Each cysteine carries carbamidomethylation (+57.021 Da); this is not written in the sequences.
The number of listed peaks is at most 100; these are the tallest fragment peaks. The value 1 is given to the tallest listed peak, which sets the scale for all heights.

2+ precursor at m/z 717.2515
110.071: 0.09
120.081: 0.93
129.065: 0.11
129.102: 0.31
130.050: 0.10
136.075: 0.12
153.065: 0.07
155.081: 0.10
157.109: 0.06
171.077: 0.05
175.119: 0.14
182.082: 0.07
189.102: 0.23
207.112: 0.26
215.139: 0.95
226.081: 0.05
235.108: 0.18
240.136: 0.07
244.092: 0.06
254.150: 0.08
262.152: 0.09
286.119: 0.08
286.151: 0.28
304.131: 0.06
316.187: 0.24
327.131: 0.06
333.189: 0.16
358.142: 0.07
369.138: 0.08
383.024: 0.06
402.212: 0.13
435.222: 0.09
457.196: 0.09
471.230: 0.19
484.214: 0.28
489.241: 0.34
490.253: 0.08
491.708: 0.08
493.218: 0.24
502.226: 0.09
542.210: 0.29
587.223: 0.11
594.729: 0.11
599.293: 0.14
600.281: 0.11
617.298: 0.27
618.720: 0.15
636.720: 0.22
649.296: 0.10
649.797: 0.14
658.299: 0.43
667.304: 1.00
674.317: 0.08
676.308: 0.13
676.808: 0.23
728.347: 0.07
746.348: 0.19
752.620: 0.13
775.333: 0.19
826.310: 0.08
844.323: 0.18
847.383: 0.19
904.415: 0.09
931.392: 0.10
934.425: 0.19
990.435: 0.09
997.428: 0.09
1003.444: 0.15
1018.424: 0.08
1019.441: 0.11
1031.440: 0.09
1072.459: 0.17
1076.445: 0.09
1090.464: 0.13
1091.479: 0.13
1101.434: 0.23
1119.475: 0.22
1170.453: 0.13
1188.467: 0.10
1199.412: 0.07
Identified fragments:
175.12: y1 +R
262.15: y2 +S
333.19: y3 +A
587.22: y5 +SS(+79.97)
358.14: y6²⁺ +Q
844.32: y7 +E
1199.41: y10 +S(+79.97)ST
235.11: b2 +FS
157.11: y1-H2O
402.21: y4-H3PO4
489.24: y5-H3PO4
617.30: y6-H3PO4
746.35: y7-H3PO4
826.31: y7-H2O
847.38: y8-H3PO4
934.43: y9-H3PO4
1101.43: y10-H3PO4
1188.47: y11-H3PO4
594.73: y11-H3PO4²⁺
304.13: b3-H3PO4
207.11: a2
120.08: imm(F)
Suggested sequence: FSS(+79.97)STEQSS(+79.97)ASR
Confidence in the match: likely, 80%
Runners-up: FSS(+79.97)STEQS(+79.97)SASR - unlikely, 10%
Measured neutral mass: 1432.488 Da

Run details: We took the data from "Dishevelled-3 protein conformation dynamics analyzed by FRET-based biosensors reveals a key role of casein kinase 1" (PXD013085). The sample was taken from Homo sapiens. Peptides were produced with trypsin as the protease. Fragmentation technique: HCD.